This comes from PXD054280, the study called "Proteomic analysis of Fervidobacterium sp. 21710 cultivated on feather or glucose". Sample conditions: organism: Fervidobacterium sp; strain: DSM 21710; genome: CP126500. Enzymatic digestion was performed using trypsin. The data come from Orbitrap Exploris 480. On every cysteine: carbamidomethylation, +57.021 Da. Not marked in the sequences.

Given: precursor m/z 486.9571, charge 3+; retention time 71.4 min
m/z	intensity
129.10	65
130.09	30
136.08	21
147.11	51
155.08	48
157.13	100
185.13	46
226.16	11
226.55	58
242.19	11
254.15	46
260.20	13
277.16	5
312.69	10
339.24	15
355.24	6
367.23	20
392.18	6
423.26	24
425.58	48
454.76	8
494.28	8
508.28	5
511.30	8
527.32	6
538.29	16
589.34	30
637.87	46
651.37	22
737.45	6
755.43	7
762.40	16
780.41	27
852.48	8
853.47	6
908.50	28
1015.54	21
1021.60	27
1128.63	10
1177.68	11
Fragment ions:
147.11 y1
260.20 y2
423.26 y3
538.29 y4
651.37 y5
780.41 y6
908.50 y7
454.76 y7++
1021.60 y8
511.30 y8++
1177.68 y10
589.34 y10++
637.87 y11++
425.58 y11+++
185.13 b2
129.10 y1-H2O
130.09 y1-NH3
242.19 y2-H2O
762.40 y6-H2O
157.13 a2
155.08 int PG
254.15 int PGV
277.16 int YL
367.23 int PGVL
136.08 imm. Y
Putative peptide: LAPGVLKELDYLK
Confidence: near certain
Other possibilities: -
Modified residues: none
Elemental formula: C69H115N15O19
Theoretical neutral mass: 1457.8494 Da
Error: +0.1 ppm
Explained intensity: 81%
Backbone bonds with an ion: 10 of 12
Neutral mass: 1457.849 Da
Residues the ladder does not order: L1-A2, G4-V5